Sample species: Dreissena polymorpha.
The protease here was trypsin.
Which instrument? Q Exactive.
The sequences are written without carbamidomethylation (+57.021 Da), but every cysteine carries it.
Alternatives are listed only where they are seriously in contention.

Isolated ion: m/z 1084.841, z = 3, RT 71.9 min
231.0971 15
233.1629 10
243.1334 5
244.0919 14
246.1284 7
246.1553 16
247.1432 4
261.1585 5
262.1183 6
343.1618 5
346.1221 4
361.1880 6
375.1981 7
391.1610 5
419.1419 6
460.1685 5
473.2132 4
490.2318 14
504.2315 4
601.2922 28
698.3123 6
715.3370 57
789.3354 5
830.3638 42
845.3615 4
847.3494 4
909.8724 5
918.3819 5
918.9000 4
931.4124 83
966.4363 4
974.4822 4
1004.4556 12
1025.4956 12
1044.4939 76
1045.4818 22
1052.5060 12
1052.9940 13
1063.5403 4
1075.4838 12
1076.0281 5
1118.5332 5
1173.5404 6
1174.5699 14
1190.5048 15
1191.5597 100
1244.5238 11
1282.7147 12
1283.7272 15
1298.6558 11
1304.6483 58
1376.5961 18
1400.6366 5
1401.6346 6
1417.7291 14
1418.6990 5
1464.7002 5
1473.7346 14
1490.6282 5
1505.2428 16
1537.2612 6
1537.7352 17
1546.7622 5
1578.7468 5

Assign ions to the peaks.
b2 = 231.0971; internal-LF-CO = 233.1629; internal-EI = 243.1334; y2 = 246.1553; internal-LF = 261.1585; internal-SEE = 346.1221; y3 = 375.1981; internal-NSEE = 460.1685; y5 = 601.2922; y6-NH3 = 698.3123; y6 = 715.3370; b14++ = 789.3354; y7 = 830.3638; b16-NH3++ = 909.8724; b16++ = 918.3819; y8 = 931.4124; y9 = 1044.4939; b9 = 1075.4838; y10-H2O = 1173.5404; b10 = 1190.5048; y10 = 1191.5597; y11 = 1304.6483; b12 = 1376.5961; y12 = 1417.7291; b13 = 1490.6282; y13 = 1546.7622

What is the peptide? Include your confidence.
#1 TEIEKNCEADSVNSEEILFLTDNPEEAR	90%

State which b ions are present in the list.
b2, b9, b10, b12, b13, b14 and b16.

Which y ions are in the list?
y2, y3, y5, y6, y7, y8, y9, y10, y11, y12 and y13.